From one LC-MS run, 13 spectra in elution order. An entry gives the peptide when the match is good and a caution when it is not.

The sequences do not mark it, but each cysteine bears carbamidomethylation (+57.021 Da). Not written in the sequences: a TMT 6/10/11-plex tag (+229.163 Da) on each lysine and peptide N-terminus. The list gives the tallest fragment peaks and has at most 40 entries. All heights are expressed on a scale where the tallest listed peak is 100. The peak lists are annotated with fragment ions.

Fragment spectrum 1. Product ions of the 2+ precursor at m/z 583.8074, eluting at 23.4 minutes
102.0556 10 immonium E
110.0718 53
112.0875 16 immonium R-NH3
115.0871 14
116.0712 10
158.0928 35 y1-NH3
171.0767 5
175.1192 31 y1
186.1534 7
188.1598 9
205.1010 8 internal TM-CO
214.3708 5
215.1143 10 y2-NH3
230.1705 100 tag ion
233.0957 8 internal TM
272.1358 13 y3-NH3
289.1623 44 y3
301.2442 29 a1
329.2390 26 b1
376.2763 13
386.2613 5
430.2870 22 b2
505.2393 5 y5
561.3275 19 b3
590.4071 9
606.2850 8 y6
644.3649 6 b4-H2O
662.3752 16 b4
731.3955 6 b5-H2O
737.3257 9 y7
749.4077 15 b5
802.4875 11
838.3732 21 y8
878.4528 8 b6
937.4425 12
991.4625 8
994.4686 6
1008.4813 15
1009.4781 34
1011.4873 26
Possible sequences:
#1 VTMTSEGGR	99%
Theoretical neutral mass: 1165.5964 Da | Bonds covered: 7 of 8 | Protein's organism: Mus musculus | Measured neutral mass: 1165.600 Da

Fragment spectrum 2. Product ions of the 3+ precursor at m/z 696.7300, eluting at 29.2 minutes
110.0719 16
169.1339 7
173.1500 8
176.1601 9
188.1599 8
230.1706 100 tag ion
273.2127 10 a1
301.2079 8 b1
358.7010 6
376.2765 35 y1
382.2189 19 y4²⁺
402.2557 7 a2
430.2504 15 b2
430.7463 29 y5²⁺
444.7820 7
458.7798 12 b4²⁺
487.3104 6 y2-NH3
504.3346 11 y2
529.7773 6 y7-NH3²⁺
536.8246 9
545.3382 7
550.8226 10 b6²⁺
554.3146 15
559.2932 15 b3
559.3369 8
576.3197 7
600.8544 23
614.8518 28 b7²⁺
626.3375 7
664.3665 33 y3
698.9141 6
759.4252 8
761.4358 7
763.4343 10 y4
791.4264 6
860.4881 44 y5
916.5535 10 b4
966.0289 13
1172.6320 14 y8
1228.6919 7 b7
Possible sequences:
#1 AEEKPSQPVCQK	99%
Theoretical neutral mass: 2087.1654 Da | Bonds covered: 10 of 11 | Protein's organism: Mus musculus | Measured neutral mass: 2087.168 Da

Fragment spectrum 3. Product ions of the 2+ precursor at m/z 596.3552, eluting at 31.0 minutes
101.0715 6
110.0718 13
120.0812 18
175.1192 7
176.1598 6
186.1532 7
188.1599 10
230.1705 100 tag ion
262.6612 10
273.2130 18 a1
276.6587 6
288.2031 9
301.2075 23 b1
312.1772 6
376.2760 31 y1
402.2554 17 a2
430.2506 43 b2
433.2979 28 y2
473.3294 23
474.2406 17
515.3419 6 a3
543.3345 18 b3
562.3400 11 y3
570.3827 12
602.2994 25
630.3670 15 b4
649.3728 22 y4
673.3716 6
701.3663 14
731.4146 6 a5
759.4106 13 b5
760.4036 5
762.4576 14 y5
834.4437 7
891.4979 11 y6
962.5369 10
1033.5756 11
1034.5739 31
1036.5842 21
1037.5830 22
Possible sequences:
#1 AELSEGK	99%
Theoretical neutral mass: 1190.6912 Da | Bonds covered: 6 of 6 | Protein's organism: Mus musculus | Measured neutral mass: 1190.696 Da

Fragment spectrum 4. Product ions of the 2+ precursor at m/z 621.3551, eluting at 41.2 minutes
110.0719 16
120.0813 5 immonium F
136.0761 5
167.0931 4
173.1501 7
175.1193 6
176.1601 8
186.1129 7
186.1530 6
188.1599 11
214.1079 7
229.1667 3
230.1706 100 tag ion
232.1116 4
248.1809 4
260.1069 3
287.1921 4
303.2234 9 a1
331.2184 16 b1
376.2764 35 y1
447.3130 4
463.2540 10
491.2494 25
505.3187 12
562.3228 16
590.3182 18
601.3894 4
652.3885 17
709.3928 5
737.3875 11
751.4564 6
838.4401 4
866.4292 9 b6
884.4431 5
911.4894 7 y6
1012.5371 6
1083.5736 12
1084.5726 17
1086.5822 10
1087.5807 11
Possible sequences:
#1 TFMEAGK	75%
Measured neutral mass: 1240.696 Da

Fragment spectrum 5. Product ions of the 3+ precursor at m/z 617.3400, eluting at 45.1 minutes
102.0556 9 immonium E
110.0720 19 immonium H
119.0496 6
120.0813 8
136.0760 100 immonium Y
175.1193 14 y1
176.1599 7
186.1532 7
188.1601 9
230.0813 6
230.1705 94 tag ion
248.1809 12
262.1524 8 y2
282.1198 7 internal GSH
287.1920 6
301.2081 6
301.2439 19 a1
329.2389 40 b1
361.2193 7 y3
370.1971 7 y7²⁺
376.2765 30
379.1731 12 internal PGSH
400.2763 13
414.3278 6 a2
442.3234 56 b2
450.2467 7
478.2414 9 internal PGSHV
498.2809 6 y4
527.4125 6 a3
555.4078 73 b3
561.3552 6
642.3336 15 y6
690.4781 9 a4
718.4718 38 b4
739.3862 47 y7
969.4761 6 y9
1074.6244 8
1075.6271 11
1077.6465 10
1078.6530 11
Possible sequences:
#1 VILYYTEPGSHVSR	99%
Theoretical neutral mass: 1848.9937 Da | Bonds covered: 11 of 13 | Protein's organism: Mus musculus | Measured neutral mass: 1848.998 Da

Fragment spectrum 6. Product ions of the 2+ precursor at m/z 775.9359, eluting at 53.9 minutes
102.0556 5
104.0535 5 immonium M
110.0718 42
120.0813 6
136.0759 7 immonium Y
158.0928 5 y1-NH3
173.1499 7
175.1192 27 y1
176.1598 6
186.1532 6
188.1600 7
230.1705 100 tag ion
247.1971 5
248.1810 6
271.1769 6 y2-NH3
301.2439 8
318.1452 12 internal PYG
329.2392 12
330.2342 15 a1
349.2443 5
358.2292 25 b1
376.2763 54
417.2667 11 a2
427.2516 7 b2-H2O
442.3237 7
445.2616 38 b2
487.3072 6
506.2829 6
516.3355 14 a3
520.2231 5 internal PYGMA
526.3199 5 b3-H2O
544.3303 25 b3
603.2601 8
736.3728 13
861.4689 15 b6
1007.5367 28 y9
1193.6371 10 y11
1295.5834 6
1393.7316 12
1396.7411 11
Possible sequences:
#1 QSVPYGMATVIR	85%
Theoretical neutral mass: 1549.8489 Da | Bonds covered: 5 of 11 | Protein's organism: Mus musculus | Measured neutral mass: 1549.857 Da

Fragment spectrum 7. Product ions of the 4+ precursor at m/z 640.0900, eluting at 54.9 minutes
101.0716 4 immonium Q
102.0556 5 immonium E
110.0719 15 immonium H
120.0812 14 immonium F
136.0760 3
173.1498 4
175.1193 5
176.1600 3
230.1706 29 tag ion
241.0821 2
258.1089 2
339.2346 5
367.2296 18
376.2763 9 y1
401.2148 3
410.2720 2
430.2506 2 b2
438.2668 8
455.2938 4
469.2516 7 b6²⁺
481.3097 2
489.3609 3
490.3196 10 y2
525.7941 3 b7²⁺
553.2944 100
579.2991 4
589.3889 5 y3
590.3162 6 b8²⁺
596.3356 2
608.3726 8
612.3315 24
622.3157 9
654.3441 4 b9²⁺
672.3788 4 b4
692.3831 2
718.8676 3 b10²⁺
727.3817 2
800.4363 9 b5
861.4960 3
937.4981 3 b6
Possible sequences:
#1 AELEQHLEQEQEFQVNK	99%
Theoretical neutral mass: 2556.3226 Da | Bonds covered: 11 of 16 | Protein's organism: Mus musculus | Measured neutral mass: 2556.331 Da

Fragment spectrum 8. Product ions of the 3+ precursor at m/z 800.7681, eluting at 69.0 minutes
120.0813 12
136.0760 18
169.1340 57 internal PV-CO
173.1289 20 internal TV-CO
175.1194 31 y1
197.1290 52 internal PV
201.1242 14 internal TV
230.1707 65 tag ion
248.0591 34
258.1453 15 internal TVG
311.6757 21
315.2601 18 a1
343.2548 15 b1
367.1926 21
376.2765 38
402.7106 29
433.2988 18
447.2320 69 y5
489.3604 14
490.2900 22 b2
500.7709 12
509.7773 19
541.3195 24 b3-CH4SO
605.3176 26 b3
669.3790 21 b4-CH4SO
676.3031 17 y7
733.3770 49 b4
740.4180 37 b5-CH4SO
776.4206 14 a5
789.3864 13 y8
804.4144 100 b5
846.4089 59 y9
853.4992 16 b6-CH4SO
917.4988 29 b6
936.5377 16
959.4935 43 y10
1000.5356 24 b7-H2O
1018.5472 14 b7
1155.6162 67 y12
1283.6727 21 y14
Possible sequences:
#1 IM(ox)DQAITVGAPVIGLNDSGGAR	99%
Theoretical neutral mass: 2399.2681 Da | Bonds covered: 15 of 21 | Protein's organism: Mus musculus | Measured neutral mass: 2399.282 Da

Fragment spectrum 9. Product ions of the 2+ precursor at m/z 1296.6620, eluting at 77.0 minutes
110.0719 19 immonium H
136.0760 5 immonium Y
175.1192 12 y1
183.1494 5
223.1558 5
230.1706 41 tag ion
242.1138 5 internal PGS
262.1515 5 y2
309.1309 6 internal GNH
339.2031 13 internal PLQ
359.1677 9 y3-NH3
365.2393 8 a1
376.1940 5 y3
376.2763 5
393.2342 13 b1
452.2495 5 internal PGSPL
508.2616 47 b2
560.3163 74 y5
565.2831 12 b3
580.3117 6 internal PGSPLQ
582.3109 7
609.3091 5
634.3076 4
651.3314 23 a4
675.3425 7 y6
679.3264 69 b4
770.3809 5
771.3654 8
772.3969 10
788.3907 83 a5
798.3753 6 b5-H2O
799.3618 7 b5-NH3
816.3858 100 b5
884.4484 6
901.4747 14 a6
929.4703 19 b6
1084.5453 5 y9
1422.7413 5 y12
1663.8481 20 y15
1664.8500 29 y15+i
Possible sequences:
#1 YDGNHIPGSPLQFYVDAINSR	99%
Theoretical neutral mass: 2591.2971 Da | Bonds covered: 13 of 20 | Protein's organism: Mus musculus | Measured neutral mass: 2591.309 Da

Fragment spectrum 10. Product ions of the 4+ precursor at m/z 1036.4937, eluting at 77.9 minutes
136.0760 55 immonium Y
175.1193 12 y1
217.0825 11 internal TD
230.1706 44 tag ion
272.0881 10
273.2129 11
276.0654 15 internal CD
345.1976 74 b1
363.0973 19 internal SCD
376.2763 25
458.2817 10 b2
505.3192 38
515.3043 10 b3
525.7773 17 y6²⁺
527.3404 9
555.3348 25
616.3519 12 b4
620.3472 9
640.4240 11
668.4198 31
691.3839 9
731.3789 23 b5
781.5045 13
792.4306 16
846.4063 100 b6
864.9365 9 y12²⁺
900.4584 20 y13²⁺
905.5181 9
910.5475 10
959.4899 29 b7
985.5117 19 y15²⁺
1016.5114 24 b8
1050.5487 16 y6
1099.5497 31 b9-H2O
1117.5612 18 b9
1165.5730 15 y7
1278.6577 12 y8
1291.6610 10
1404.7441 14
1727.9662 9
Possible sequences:
#1 DLGTDDLGTYSCDVTDTDGIASSYLIDEEEMKR	99%
Theoretical neutral mass: 4141.9237 Da | Bonds covered: 16 of 32 | Protein's organism: Mus musculus | Measured neutral mass: 4141.946 Da

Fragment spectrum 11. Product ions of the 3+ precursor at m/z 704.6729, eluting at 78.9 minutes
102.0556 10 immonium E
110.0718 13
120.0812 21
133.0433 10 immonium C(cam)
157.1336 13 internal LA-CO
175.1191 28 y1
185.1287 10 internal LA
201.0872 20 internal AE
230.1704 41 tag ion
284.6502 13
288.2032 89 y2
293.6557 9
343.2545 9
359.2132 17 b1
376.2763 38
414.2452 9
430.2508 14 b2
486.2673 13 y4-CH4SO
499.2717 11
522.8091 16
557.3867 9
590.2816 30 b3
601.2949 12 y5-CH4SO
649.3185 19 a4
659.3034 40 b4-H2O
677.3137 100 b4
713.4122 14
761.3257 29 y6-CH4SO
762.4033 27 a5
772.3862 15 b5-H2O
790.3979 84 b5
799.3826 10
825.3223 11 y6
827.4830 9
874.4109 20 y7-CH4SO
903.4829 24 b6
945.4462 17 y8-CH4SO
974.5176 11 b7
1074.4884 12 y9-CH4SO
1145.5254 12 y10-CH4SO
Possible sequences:
#1 EACSILAEALCDM(ox)DIR	99%
Theoretical neutral mass: 2110.9900 Da | Bonds covered: 10 of 15 | Protein's organism: Mus musculus | Measured neutral mass: 2110.997 Da

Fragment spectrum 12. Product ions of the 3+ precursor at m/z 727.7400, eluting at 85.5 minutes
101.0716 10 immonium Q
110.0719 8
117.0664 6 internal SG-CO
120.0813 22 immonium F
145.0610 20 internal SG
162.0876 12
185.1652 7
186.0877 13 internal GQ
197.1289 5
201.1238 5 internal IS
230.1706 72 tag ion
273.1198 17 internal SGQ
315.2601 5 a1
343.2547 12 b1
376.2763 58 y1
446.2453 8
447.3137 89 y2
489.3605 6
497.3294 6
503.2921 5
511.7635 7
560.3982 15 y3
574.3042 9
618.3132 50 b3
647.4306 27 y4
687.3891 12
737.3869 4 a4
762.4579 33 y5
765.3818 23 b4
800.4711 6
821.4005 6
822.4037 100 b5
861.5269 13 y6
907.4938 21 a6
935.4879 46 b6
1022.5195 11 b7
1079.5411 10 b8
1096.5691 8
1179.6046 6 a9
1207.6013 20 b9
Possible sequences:
#1 LCDFGISGQLVDSIAK	99%
Theoretical neutral mass: 2180.1917 Da | Bonds covered: 14 of 15 | Protein's organism: Mus musculus | Measured neutral mass: 2180.198 Da

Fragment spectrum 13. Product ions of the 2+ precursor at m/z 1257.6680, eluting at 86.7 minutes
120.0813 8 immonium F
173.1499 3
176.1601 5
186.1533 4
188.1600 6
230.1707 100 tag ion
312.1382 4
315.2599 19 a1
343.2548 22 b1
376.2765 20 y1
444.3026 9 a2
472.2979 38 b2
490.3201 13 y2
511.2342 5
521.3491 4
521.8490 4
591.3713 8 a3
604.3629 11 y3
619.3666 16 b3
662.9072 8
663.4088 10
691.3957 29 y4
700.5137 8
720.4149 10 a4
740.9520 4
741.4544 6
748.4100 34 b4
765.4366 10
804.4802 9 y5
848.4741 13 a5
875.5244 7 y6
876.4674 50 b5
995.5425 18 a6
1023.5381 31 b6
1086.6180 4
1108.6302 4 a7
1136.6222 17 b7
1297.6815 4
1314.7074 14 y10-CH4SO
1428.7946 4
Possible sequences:
#1 IEFEQFLPM(ox)MQAISNNK	65%
#2 IEFEQFLPMM(ox)QAISNNK	35%
These differ only in where the modification sits.
Protein's organism: Mus musculus | Measured neutral mass: 2513.321 Da

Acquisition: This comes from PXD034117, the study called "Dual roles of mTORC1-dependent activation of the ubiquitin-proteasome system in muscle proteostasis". The biological source of the sample is Mus musculus. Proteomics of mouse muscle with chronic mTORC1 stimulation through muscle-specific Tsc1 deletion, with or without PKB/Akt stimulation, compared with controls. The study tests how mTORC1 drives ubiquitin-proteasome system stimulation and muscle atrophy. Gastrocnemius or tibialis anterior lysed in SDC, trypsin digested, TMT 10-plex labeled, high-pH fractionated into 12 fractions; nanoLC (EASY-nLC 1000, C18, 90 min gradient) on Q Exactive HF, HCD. Sample details: material: skeletal muscle. Digestion of the proteins employed trypsin. The peptides were measured on Q Exactive HF.